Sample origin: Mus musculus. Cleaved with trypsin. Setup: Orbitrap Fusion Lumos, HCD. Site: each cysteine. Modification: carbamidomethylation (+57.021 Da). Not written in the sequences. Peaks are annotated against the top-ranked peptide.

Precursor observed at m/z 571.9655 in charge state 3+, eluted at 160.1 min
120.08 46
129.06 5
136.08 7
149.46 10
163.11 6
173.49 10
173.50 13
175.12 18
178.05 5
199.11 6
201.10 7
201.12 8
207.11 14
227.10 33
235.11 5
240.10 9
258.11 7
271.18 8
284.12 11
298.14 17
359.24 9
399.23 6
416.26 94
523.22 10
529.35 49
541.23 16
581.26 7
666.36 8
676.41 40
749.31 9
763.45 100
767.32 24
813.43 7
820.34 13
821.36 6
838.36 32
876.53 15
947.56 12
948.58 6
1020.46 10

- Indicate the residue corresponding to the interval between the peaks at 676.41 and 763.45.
  Here the gap is 87.04, a match for serine (S) with its residue mass of 87.03.

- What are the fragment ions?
  y1 +R: 175.12
y3 +AL: 359.24
y4 +G: 416.26
y5 +L: 529.35
y6 +F: 676.41
y7 +S: 763.45
y8 +I: 876.53
y9 +A: 947.56
b2 +EQ: 258.11
b5 +GPE: 541.23
b7 +PE: 767.32
b8 +A: 838.36
y2-NH3: 271.18
y4-NH3: 399.23
b2-H2O: 240.10
b5-H2O: 523.22
b7-H2O: 749.31
b8-H2O: 820.34
b10-H2O: 1020.46
GA internal: 129.06
PE-CO internal: 199.11
IS internal: 201.12
SF-CO internal: 207.11
PE internal: 227.10
SF internal: 235.11
GPE internal: 284.12
PEA internal: 298.14
imm. F: 120.08

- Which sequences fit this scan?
  EQGPEPEAISFLGALR 0.99

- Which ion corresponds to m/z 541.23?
  The peak at m/z 541.23 comes from b5, that is, the first 5 residues (EQGPE), charge 1+.

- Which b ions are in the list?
  b2, b5, b7 and b8.

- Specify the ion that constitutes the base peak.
  m/z 763.45 is labelled y7, which refers to the last 7 residues (SFLGALR), charge 1+.